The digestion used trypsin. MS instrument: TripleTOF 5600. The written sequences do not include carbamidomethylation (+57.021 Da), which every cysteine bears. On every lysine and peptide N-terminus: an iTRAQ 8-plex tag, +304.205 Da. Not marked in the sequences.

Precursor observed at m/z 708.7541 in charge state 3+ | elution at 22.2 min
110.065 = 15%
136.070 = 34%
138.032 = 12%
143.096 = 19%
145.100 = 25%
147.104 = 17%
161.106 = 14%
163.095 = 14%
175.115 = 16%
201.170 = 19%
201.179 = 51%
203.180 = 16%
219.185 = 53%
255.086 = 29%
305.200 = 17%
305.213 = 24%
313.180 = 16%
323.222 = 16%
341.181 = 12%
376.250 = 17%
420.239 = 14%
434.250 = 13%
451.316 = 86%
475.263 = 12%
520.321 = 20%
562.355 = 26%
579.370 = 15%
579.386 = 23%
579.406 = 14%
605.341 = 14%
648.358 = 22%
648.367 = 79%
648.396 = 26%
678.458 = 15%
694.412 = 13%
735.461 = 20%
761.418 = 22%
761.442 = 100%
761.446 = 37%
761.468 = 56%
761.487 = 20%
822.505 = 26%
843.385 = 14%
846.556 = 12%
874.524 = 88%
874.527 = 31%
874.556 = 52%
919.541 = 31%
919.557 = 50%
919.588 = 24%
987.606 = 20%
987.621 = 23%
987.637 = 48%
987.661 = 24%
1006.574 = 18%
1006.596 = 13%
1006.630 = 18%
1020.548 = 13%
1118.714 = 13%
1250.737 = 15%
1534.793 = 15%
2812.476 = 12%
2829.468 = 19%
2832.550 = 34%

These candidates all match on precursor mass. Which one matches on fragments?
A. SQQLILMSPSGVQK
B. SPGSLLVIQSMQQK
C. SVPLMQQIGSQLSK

SQQLILMSPSGVQK, choice A.

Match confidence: almost certain
Assignments: 451.32 -> y1, 919.56 -> y6, 761.45 -> b4, 874.53 -> b5, 562.36 -> y2-NH3, 822.51 -> y5, 305.21 -> intact tag, 987.62 -> b6, 648.36 -> b3, 735.46 -> y4, 1006.57 -> y7, 678.46 -> y3, 579.37 -> y2, 341.18 -> PSGV internal